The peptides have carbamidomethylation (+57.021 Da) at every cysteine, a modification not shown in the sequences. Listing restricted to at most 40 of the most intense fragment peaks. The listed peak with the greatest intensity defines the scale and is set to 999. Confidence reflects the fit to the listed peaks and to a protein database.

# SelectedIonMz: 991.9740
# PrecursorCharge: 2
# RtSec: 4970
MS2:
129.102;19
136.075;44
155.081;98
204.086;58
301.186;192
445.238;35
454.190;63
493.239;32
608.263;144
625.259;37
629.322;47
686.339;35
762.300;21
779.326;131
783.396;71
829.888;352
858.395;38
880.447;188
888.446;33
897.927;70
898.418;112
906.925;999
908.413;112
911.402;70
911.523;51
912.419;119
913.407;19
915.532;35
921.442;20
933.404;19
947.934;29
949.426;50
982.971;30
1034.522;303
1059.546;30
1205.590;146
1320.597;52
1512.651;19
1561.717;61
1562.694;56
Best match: GLPGPPGSN[+0.9840]GNPGPPGPSGSPGK (99%)
Modifications: deamidation on N9
Elemental formula: C85H131N25O30
Theoretical neutral mass: 1981.9494 Da
Mass error: -8.0 ppm
Matched intensity: 73%
Backbone bonds with an ion: 12 of 22
Protein: Collagen alpha-1(III) chain (COL3A1, P02461)
Protein's organism: Homo sapiens
Annotated peaks: 906.93 (y21^2), 829.89 (y19^2), 1034.52 (y12), 301.19 (y3), 880.45 (y10), 1205.59 (y14), 898.42 (y21-NH3^2), 155.08 (internal PG), 783.40 (y9), 897.93 (y21-H2O^2), 454.19 (internal PPGSN[+0.9840]), 1561.72 (y18), 949.43 (b11), 629.32 (y7), 858.40 (y20^2), 686.34 (y8), 445.24 (y5), 493.24 (internal PGPPGS), 982.97 (precursor-H2O^2), 921.44 (a11), 129.10 (y1-H2O)

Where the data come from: The material is from Homo sapiens. Sample details: material: cultured cells; method: SILAC triplex (light, medium, heavy), Q Exactive HCD DDA; mixed cell types: embryonic stem cells, embryonic stem cell-derived MSC, bone marrow-derived MSC; extract: nuclear protein fraction; fraction: 11. Peptides were produced with trypsin as the protease. The method of fragmentation was HCD.